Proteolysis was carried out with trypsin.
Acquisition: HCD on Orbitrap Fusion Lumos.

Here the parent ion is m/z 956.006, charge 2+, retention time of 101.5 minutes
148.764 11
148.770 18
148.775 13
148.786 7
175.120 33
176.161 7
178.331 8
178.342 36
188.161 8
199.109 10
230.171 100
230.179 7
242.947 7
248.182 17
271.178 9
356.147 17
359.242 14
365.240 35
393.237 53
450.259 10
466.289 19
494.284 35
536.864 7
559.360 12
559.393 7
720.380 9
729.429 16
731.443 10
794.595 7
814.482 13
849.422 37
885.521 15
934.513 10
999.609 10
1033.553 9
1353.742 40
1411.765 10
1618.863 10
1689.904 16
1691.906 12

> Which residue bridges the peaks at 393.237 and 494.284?
Between the peaks lies a gap of 101.047, matching threonine (T), for which the residue mass is 101.048.

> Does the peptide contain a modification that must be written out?
Reportable modification: yes; a TMT 6/10/11-plex tag on the N-terminus and oxidation on M8.

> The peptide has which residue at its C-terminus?
The residue is arginine (R).

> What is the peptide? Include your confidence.
[TMT6plex]-YTPEEIAM[Oxidation]ATVTALR (99%)

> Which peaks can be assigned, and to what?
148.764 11 none
148.770 18 none
148.775 13 none
148.786 7 none
175.120 33 y1
176.161 7 none
178.331 8 none
178.342 36 none
188.161 8 none
199.109 10 none
230.171 100 tag ion
230.179 7 none
242.947 7 none
248.182 17 none
271.178 9 y2-NH3
356.147 17 internal PEE
359.242 14 y3
365.240 35 a1
393.237 53 b1
450.259 10 none
466.289 19 a2
494.284 35 b2
536.864 7 none
559.360 12 y5
559.393 7 none
720.380 9 b4
729.429 16 none
731.443 10 y7
794.595 7 none
814.482 13 y8-CH4SO
849.422 37 b5
885.521 15 y9-CH4SO
934.513 10 none
999.609 10 none
1033.553 9 b7
1353.742 40 y13-CH4SO
1411.765 10 none
1618.863 10 none
1689.904 16 none
1691.906 12 none

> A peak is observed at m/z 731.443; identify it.
The ion at m/z 731.443 is y7, corresponding to the last 7 residues (ATVTALR), charge 1+.

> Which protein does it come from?
Fructose-bisphosphate aldolase C (ALDOC, P09972, Homo sapiens), residues 244 to 258.